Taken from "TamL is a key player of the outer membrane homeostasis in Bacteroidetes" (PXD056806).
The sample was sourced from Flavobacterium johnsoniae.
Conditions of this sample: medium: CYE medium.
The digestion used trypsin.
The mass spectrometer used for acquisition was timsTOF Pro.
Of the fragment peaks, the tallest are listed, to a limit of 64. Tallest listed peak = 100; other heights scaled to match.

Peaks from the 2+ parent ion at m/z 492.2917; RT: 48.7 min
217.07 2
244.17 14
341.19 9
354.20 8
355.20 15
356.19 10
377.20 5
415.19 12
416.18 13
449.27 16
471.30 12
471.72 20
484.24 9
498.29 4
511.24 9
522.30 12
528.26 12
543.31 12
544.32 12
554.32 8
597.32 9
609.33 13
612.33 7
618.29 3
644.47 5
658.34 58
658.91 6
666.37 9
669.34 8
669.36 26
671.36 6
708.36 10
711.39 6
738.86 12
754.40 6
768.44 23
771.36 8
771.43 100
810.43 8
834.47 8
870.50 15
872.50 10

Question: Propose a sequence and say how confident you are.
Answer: IVLN(deam)GLEPK (0.98)

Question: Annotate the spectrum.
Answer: y2 244.17; y5 543.31; y6 658.34; y7 771.43; y8 870.50; b5 498.29; y3-H2O 355.20; y7-NH3 754.40

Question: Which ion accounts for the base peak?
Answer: m/z 771.43 is due to y7, that is, the last 7 residues (LNGLEPK), charge 1+.

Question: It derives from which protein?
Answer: Anaerobic ribonucleoside-triphosphate reductase (Fjoh_4058, A5FCK4), residues 42 to 50.

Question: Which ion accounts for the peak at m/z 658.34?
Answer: You are looking at y6 at m/z 658.34, which corresponds to the last 6 residues (NGLEPK), charge 1+.

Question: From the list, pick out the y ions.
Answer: y2, y5, y6, y7 and y8.